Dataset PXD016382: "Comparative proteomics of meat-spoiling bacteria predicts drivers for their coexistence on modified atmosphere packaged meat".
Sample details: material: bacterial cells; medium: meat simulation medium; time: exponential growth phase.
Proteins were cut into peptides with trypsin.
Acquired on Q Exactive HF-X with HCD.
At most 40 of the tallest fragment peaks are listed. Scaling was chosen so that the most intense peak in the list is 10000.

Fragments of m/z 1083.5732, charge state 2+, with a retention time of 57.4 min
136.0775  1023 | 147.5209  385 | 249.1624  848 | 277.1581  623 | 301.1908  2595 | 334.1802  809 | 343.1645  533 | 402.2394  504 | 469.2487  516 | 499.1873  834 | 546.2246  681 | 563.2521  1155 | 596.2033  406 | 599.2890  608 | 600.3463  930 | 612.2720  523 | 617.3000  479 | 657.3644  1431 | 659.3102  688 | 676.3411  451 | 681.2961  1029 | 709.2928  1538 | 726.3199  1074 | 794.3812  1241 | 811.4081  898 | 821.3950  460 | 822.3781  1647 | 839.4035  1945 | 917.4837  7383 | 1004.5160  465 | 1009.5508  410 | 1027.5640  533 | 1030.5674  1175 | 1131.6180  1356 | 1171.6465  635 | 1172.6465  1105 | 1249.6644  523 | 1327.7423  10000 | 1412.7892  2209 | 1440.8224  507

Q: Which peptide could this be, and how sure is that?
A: LYGYDNLPVTLPYGPTTPGK
Certainty: confident, 99%

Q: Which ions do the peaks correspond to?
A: 136.0775 is immonium Y; 249.1624 is a2; 277.1581 is b2; 301.1908 is y3; 334.1802 is b3; 343.1645 is DNL internal; 402.2394 is y4; 499.1873 is YGYD internal; 600.3463 is y6; 612.2720 is b5; 617.3000 is PYGPTT internal; 657.3644 is y7; 709.2928 is b6-NH3; 726.3199 is b6; 811.4081 is a7; 821.3950 is b7-H2O; 822.3781 is b7-NH3; 839.4035 is b7; 917.4837 is y9; 1030.5674 is y10; 1131.6180 is y11; 1249.6644 is b11; 1327.7423 is y13; 1440.8224 is y14

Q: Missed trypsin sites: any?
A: It has none.